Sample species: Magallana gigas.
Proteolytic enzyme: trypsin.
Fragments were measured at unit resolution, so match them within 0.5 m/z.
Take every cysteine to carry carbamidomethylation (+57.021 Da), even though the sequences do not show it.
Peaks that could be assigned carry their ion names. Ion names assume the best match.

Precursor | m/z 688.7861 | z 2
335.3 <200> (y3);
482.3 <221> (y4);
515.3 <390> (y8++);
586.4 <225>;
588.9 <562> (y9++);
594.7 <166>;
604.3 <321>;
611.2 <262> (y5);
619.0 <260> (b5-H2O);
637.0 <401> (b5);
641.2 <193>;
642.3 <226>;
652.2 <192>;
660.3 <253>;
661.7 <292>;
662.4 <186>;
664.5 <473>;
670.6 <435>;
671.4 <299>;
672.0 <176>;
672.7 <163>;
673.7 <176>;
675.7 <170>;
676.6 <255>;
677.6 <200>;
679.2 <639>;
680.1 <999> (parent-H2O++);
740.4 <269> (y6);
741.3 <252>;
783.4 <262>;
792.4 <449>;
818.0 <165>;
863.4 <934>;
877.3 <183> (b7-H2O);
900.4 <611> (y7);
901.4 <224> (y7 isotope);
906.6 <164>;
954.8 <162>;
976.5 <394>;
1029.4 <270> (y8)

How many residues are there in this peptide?
It contains 11 residues.

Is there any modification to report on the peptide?
The answer is no.

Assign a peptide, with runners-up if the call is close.
EAFECEEFSTK
Reliability: 99%
Could also be: none